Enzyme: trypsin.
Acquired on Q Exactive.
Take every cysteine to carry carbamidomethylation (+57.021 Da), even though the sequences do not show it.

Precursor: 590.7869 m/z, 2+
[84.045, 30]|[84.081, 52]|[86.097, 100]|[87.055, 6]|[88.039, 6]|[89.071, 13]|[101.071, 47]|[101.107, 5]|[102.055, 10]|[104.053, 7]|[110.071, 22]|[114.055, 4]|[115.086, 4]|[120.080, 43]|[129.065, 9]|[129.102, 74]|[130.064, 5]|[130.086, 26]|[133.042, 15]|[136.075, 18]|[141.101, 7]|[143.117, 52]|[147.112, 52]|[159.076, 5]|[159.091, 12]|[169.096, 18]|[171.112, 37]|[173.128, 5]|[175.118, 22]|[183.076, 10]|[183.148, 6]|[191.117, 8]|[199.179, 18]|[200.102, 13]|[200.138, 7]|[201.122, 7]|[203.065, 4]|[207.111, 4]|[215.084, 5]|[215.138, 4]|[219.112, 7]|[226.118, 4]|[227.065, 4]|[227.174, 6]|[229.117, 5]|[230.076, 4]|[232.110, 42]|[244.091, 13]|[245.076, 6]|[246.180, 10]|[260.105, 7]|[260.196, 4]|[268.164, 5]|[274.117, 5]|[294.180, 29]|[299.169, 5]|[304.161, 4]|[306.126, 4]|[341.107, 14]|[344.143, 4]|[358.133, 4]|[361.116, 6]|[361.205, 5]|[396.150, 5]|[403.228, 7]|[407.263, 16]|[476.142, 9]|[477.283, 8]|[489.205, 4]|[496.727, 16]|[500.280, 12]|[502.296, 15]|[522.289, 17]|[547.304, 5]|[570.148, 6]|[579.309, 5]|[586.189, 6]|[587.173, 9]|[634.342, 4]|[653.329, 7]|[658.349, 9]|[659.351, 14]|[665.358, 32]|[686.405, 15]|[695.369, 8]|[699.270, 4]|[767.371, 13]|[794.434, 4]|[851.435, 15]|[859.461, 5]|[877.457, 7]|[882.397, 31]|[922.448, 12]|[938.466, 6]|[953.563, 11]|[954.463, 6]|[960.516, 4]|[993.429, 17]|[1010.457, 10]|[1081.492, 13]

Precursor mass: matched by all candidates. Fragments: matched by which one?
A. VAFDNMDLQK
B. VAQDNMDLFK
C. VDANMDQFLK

B
Series b and y, matched ions: 4 for A, 11 for B and 4 for C.

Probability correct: 99%
Assignments:
immonium Q-NH3 84.05
immonium K-NH3 84.08
immonium L/I 86.10
immonium N 87.06
immonium D 88.04
immonium Q 101.07
immonium K 101.11
immonium M 104.05
immonium F 120.08
y1-H2O 129.10
y1-NH3 130.09
a2 143.12
y1 147.11
b2 171.11
y2 294.18
b3 299.17
internal-QDN 358.13
internal-DNM 361.12
y3 407.26
internal-DNMD 476.14
y8-H2O(2+) 496.73
y4 522.29
y5 653.33
y6 767.37
y7 882.40
y8-NH3 993.43
y8 1010.46
y9 1081.49